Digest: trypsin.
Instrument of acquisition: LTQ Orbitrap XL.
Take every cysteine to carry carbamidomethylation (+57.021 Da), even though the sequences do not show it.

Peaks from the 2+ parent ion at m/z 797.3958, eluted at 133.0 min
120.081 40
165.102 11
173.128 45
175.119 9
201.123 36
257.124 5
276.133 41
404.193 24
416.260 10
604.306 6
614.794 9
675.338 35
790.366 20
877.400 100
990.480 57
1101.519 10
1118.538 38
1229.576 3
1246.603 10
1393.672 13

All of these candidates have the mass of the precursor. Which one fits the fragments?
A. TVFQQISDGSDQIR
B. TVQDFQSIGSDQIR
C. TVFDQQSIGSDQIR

The answer is A, TVFQQISDGSDQIR.

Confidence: high
Ions assigned: 175.12 [y1]; 416.26 [y3]; 675.34 [y6]; 790.37 [y7]; 877.40 [y8]; 990.48 [y9]; 1118.54 [y10]; 1246.60 [y11]; 1393.67 [y12]; 201.12 [b2]; 604.31 [b5]; 1101.52 [y10-NH3]; 1229.58 [y11-NH3]; 614.79 [y11-H2O(2+)]; 173.13 [a2]; 257.12 [QQ internal]; 276.13 [FQ internal]; 404.19 [FQQ internal]; 120.08 [Imm-F]